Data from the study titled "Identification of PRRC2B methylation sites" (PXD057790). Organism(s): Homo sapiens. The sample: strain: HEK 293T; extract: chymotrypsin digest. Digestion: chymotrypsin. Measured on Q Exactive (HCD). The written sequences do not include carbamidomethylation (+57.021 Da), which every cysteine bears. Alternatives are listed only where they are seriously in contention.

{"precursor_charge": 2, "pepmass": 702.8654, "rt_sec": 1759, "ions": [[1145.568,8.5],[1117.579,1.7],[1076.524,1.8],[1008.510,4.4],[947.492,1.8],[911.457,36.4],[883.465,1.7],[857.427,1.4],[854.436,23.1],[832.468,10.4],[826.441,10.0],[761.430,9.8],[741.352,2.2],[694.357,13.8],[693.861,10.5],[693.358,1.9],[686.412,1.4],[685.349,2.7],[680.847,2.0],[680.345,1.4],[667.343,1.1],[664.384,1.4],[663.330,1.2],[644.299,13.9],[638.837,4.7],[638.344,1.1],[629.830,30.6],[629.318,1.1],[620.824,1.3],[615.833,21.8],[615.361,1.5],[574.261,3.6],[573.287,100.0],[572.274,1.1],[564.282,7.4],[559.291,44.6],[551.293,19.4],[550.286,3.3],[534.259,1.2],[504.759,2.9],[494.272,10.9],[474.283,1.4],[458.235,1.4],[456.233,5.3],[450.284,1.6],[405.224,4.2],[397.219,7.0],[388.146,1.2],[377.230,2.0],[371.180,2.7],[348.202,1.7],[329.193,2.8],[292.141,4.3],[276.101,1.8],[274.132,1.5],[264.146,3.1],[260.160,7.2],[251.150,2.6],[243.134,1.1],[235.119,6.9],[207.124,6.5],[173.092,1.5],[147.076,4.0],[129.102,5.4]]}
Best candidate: ATREDAPIGPHLQ - 0.99
Elemental formula: C60H97N19O20
Share of listed intensity explained: 77%
Bonds covered: 12 of 12
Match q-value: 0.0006
Protein match: Eukaryotic translation initiation factor 3 subunit A (EIF3A, Q14152)
Residues: 500-512
Taxon: Homo sapiens
Labelled peaks: y1 (147.076), y2 (260.160), y3 (397.219), y4 (494.272), y5 (551.293), y7 (761.430), y8 (832.468), y9 (947.492), y12^2 (667.343), b2 (173.092), b3 (329.193), b4 (458.235), b6 (644.299), b7 (741.352), b7^2 (371.180), b8 (854.436), b9 (911.457), b9^2 (456.233), b10 (1008.510), b10^2 (504.759), b11 (1145.568), b11^2 (573.287), b12^2 (629.830), y2-NH3 (243.134), b11-H2O^2 (564.282), b12-H2O^2 (620.824), a8 (826.441), a9 (883.465), a11 (1117.579), precursor-H2O^2 (693.861), precursor-NH3^2 (694.357), int. PH-CO (207.124), int. PH (235.119), int. HL (251.150), int. GPH (292.141), int. PHL (348.202), int. IGPH (405.224), int. PIGPHL (615.361)